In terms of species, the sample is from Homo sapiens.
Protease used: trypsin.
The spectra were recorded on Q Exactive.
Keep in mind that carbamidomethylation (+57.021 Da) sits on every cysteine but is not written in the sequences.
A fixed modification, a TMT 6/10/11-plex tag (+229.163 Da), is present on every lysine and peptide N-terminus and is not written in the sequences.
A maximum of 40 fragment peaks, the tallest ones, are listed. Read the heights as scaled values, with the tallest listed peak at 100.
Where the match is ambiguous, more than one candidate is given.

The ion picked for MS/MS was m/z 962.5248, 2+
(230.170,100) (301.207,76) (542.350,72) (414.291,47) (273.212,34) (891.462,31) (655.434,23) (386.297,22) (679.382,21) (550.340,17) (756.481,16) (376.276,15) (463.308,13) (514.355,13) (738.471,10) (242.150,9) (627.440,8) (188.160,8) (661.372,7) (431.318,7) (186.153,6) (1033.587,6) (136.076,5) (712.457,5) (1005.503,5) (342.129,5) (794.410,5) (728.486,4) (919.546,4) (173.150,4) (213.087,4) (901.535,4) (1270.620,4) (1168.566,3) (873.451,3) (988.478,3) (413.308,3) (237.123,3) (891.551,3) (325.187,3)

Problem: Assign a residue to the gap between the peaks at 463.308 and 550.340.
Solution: The difference is 87.032, which corresponds to serine (S), residue mass 87.032.

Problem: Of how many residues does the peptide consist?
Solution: It has 13 residues.

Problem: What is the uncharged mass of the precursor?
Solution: 1923.035 Da, found by subtracting 1.00728 from the m/z and multiplying the difference by 2.

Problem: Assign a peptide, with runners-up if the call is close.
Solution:
- AIQLTYNPDESSK (prob. 99%)

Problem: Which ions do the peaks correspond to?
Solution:
- y1, 376.276
- y2, 463.308
- y3, 550.340
- y4, 679.382
- y5, 794.410
- y6, 891.462
- y7, 1005.503
- y8, 1168.566
- b1, 301.207
- b2, 414.291
- b3, 542.350
- b4, 655.434
- b5, 756.481
- b6, 919.546
- b7, 1033.587
- y4-H2O, 661.372
- y6-H2O, 873.451
- y7-NH3, 988.478
- b5-H2O, 738.471
- b6-H2O, 901.535
- a1, 273.212
- a2, 386.297
- a3, 514.355
- a4, 627.440
- a5, 728.486
- a6, 891.551
- internal PD, 213.087
- internal IQ, 242.150
- internal PDE, 342.129
- imm(Y), 136.076
- whole tag, 230.170